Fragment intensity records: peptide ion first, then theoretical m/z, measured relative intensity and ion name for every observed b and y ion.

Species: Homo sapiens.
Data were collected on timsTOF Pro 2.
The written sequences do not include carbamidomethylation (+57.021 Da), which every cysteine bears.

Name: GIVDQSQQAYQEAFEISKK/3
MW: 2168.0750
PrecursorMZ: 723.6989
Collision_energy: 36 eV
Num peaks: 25
362.2398 39 y3
385.2082 78 b4
411.7396 89 y7++
475.3239 81 y4
513.2667 42 b5
600.2988 53 b6
604.3665 47 y5
657.3405 91 y11++
721.3698 59 y12++
728.3574 42 b7
751.4349 14 y6
785.3990 33 y13++
822.4720 78 y7
828.9150 42 y14++
856.4159 29 b8
892.9443 53 y15++
927.4531 21 b9
950.4578 100 y16++
951.5146 37 y8
999.9920 78 y17++
1079.5731 56 y9
1242.6365 14 y10
1313.6736 53 y11
1441.7322 45 y12
1569.7908 6 y13

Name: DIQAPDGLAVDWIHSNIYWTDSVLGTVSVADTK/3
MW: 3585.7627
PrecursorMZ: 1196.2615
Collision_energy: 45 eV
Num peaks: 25
357.1768 66 b3
363.1874 100 y3
428.2140 53 b4
434.2245 9 y4
525.2667 70 b5
533.2930 61 y5
620.3250 37 y6
696.8645 27 y14++
697.3151 45 b7
719.3934 56 y7
809.8967 94 b15++
810.3992 35 b8
820.4411 76 y8
877.4625 61 y9
881.4363 31 b9
980.5048 50 b10
990.5466 53 y10
1004.9918 78 b18++
1097.0448 71 y20++
1098.0315 64 b19++
1148.5553 62 b20++
1206.0687 34 b21++
1281.6110 40 b12
1355.6610 55 b24++
1580.2853 54 y29++

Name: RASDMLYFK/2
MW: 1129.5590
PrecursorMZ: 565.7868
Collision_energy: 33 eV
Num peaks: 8
294.1812 64 y2
430.2045 61 b4
457.2445 29 y3
561.2449 100 b5
674.3290 53 b6
701.3691 46 y5
837.3923 52 b7
984.4608 26 b8

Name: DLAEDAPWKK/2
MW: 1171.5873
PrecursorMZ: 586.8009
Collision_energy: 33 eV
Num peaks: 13
229.1183 60 b2
275.2078 31 y2
300.1554 53 b3
461.2871 27 y3
544.2249 43 b5
558.3398 100 y4
615.2620 51 b6
629.3770 37 y5
712.3148 27 b7
744.4039 37 y6
873.4465 91 y7
944.4836 51 y8
1026.4891 20 b9

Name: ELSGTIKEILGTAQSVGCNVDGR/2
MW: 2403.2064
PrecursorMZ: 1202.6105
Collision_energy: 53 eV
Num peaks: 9
347.1674 22 y3
601.3192 32 b6
729.4141 100 b7
858.4567 46 b8
876.3992 62 y8
1084.6249 37 b10
1162.5270 87 y11
1313.7311 7 b13
1433.6802 30 y14

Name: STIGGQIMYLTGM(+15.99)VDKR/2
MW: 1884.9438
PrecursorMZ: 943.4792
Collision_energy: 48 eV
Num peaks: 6
544.2726 100 b6
664.3447 52 y5
788.3971 55 b8
822.4138 48 y7
935.4979 39 y8
1229.6017 40 y10

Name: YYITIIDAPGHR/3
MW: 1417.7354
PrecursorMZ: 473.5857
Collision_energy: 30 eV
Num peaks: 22
233.6297 4 y4++
269.1483 4 y5++
312.1779 2 y2
326.6617 1 y6++
327.1339 6 b2
369.1993 9 y3
383.2037 3 y7++
439.7458 3 y8++
440.2180 5 b3
466.2521 44 y4
490.2696 3 y9++
537.2892 67 y5
541.2657 7 b4
546.8116 2 y10++
652.3162 100 y6
654.3497 4 b5
765.4002 35 y7
767.4338 1 b6
878.4843 17 y8
882.4608 2 b7
979.5320 17 y9
1092.6160 1 y10

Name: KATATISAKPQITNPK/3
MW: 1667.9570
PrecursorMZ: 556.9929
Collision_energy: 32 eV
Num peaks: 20
244.1656 30 y2
399.2294 100 y7++
459.2562 32 y4
463.2769 72 y8++
473.2718 39 b5
572.3402 44 y5
586.3559 76 b6
649.3774 69 y12++
673.3879 28 b7
684.8959 64 y13++
700.3988 49 y6
713.4066 49 b14++
735.4197 80 y14++
744.4250 62 b8
770.9383 65 y15++
797.4516 42 y7
925.5466 32 y8
996.5837 28 y9
1083.6157 28 y10
1196.6997 13 y11

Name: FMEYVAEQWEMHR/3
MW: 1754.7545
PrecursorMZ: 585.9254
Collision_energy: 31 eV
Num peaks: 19
312.1779 39 y2
408.1588 13 b3
443.2184 19 y3
443.7031 35 y6++
508.2244 43 y7++
543.7429 32 y8++
571.2221 29 b4
572.2609 42 y4
593.2771 100 y9++
674.8088 69 y10++
739.3301 98 y11++
741.3276 24 b6
758.3403 40 y5
804.8503 38 y12++
870.3702 33 b7
886.3988 45 y6
1015.4414 30 y7
1086.4785 40 y8
1185.5470 21 y9

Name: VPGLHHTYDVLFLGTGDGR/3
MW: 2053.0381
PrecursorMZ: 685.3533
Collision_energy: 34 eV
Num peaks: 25
232.1404 33 y2
253.1219 51 y5++
367.2340 39 b4
404.1888 78 y4
411.7089 32 y8++
504.2929 29 b5
505.2365 35 y5
510.7485 42 b9++
560.2827 33 b10++
562.2580 100 y6
575.2986 26 y11++
616.8248 40 b11++
675.3420 88 y7
690.3589 86 b12++
742.3995 20 b7
746.9010 45 b13++
775.8835 39 y14++
822.4105 34 y8
905.4628 33 b8
929.4658 38 y17++
935.4945 25 y9
977.9921 30 y18++
1020.4897 28 b9
1119.5582 21 b10
1232.6422 24 b11

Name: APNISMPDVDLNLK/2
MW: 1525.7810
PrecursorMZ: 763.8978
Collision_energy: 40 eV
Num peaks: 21
260.1969 12 y2
283.1401 10 b3
374.2398 16 y3
396.2242 19 b4
483.2562 8 b5
487.3239 15 y4
602.3508 16 y5
614.2966 8 b6
701.4192 15 y6
711.3494 10 b7
816.4462 19 y7
826.3763 2 b8
913.4989 100 y8
925.4448 11 b9
1040.4717 9 b10
1044.5394 9 y9
1131.5714 42 y10
1153.5558 7 b11
1244.6555 7 y11
1267.5988 7 b12
1358.6985 8 y12

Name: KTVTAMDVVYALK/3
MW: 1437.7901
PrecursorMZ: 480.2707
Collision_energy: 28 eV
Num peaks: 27
230.1499 3 b2
260.1969 5 y2
297.1865 5 y5++
329.2183 5 b3
331.2340 13 y3
346.7207 5 y6++
374.1889 6 b7++
430.2660 9 b4
469.7544 5 y8++
473.2573 4 b9++
494.2973 16 y4
501.3031 20 b5
505.2730 4 y9++
590.3076 4 b11++
593.3657 100 y5
605.3311 4 y11++
632.3436 20 b6
692.4341 30 y6
747.3705 46 b7
807.4611 39 y7
846.4390 38 b8
938.5016 5 y8
945.5074 10 b9
1009.5387 4 y9
1108.5707 1 b10
1110.5863 3 y10
1179.6078 2 b11

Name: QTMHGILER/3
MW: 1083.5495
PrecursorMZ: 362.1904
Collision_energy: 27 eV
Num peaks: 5
362.7086 59 y6++
417.2456 100 y3
530.3297 60 y4
587.3511 82 y5
724.4100 16 y6